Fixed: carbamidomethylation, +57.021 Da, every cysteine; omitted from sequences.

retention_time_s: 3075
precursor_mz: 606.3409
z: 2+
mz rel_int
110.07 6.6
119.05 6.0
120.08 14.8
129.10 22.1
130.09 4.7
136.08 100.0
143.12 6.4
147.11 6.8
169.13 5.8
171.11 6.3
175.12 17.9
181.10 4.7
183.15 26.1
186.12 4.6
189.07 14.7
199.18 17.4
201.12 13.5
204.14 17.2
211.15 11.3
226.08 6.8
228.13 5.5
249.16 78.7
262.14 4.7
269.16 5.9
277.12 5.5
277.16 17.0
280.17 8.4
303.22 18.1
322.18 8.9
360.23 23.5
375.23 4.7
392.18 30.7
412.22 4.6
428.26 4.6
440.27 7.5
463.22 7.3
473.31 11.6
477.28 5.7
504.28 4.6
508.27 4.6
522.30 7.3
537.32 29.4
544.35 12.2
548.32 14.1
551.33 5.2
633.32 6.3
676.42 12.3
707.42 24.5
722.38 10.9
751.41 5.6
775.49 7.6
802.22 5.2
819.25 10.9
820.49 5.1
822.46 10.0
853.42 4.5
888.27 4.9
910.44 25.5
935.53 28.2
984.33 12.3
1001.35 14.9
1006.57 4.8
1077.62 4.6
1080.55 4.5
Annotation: {"Y immonium": 136.08, "a2": 249.16, "b3": 392.18, "y9": 935.53, "y7": 707.42, "y4": 360.23, "y1-H2O": 129.10, "y2": 204.14, "b2": 277.16, "y6": 544.35, "y5": 473.31, "internal-DIYA": 463.22, "y1": 147.11, "internal-IG-CO": 143.12, "internal-IG": 171.11, "y8": 820.49, "y1-NH3": 130.09, "y2-H2O": 186.12}
Ranked matches:
#1 YLDIYAIGVGK (99%)
Chemical formula: C58H90N12O16
Calculated monoisotopic mass: 1210.6598 Da
Precursor error: +6.2 ppm
Intensity explained: 48%
Cleavages seen: 8 of 10
Protein match: Complement C2 (C2, P06681)
Taxon: Homo sapiens
Order taken from the database: Y1-L2, G8-V9

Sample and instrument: In terms of species, the sample is from Homo sapiens. Peptides were fragmented with HCD.